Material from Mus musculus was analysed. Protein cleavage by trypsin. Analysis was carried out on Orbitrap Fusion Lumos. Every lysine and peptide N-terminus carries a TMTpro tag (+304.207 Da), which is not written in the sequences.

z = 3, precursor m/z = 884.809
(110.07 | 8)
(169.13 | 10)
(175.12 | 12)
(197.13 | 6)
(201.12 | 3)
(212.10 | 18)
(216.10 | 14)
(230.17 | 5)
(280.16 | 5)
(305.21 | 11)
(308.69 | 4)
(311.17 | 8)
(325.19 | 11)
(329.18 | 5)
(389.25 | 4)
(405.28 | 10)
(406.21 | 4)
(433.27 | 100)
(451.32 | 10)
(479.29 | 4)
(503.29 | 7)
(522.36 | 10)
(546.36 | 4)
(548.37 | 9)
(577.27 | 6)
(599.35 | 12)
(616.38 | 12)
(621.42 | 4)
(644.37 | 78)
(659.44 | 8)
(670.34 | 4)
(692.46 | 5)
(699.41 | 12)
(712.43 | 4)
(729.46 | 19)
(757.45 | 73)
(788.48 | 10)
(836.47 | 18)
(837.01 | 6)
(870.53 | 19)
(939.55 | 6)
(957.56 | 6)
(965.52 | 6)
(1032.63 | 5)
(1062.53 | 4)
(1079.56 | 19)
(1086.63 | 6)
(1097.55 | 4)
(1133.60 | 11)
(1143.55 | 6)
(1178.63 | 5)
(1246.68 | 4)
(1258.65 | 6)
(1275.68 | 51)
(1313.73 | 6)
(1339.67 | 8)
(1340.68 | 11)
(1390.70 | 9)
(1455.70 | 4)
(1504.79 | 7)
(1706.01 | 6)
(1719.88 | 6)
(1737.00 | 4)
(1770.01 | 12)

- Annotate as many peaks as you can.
  175.12 -> y(1) +R | 389.25 -> y(3) +TI | 503.29 -> y(4) +N | 616.38 -> y(5) +L | 308.69 -> y(5) 2+ | 1143.55 -> y(9) | 1339.67 -> y(11) +PV | 670.34 -> y(11) 2+ | 433.27 -> b(1) +Q | 644.37 -> b(3) +PN | 757.45 -> b(4) +I | 870.53 -> b(5) +I | 957.56 -> b(6) +S | 1313.73 -> b(9) +QLD | 599.35 -> y(5)-NH3 | 699.41 -> y(6)-CH4SO | 836.47 -> y(7)-CH4SO | 965.52 -> y(8)-CH4SO | 1079.56 -> y(9)-CH4SO | 1178.63 -> y(10)-CH4SO | 1275.68 -> y(11)-CH4SO | 1390.70 -> y(12)-CH4SO | 939.55 -> b(6)-H2O | 405.28 -> a(1) | 729.46 -> a(4) | 169.13 -> int PV-CO | 197.13 -> int PV | 201.12 -> int IS | 212.10 -> int PN | 216.10 -> int SQ | 311.17 -> int PVN | 325.19 -> int PNI | 329.18 -> int ISQ | 577.27 -> int PVNEH | 110.07 -> immonium H | 305.21 -> intact tag | 1340.68 -> y(11) M+1

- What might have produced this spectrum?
  QPNIISQLDPVNEHM[Oxidation]LNTIR - 0.99

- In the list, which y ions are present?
  y1, y3, y4, y5, y9 and y11.

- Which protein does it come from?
  ATP-dependent RNA helicase A (Dhx9, O70133), residues 1118 to 1137.

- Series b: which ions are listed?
  b1, b3, b4, b5, b6 and b9.

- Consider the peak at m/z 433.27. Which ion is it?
  That peak, m/z 433.27, is b(1): the first residue (Q), charge 1+.